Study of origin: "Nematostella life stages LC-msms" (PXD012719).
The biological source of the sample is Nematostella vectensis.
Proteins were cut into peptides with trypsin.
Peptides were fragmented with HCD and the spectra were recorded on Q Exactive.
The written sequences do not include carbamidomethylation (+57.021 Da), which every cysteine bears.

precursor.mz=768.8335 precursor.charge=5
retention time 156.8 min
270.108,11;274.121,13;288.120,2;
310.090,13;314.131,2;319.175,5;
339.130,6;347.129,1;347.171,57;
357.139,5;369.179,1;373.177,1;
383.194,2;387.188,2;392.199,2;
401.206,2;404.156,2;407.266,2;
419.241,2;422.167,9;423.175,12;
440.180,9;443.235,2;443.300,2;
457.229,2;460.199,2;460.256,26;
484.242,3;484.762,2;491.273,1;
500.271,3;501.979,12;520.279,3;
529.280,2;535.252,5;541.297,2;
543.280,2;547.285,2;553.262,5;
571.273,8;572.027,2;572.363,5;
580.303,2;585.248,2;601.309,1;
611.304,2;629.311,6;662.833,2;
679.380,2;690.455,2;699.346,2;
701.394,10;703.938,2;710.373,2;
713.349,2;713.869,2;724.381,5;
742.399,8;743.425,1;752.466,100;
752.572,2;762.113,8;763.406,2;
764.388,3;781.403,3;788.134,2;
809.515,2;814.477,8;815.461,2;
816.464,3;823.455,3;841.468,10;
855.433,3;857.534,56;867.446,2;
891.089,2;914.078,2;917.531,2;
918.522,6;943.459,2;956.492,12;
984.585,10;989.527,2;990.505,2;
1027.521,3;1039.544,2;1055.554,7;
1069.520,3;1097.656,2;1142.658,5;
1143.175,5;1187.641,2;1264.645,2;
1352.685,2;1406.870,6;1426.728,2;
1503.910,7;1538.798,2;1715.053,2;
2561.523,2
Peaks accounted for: y(4) 443.300, y(7) 701.394, y(8) 814.477, y(10) 984.585, y(11) 1097.656, y(14) 1406.870, y(14)(2+) 703.938, y(15) 1503.910, y(15)(2+) 752.466, y(15)(3+) 501.979, y(17)(2+) 857.534, y(17)(3+) 572.027, y(18)(2+) 914.078, y(23)(2+) 1142.658, y(23)(3+) 762.113, b(4) 401.206, b(5) 500.271, b(6) 629.311, b(7) 742.399, b(8) 841.468, b(9) 956.492, b(10) 1055.554, b(4)-H2O 383.194, b(6)-H2O 611.304, b(7)-H2O 724.381, b(8)-H2O 823.455, b(15)-H2O 1538.798, internal PDG 270.108, internal GTE 288.120, internal PDGS 357.139, internal GTEV 387.188, internal LPPV 407.266, internal ELVD 457.229, internal PDGSTL 571.273
Match: LGTEVELVDVGTETLPDGSTLPLPPVLLGILGSNPAKK
Probability: 90%
PTMs: none | Elemental formula: C173H291N41O56 | Theoretical neutral mass: 3839.1183 Da | Share of listed intensity explained: 54% | Bonds covered: 17 of 37 | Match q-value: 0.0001 | From protein: Peptidase M20 dimerisation domain-containing protein (NEMVEDRAFT_v1g183701, A7RZC0) | Protein's organism: Nematostella vectensis | Stretches of unproven order: L1-E4, G11-L15, P16-T20, P22-L23, P25-L27, G29-I30, G32-N34, P35-K38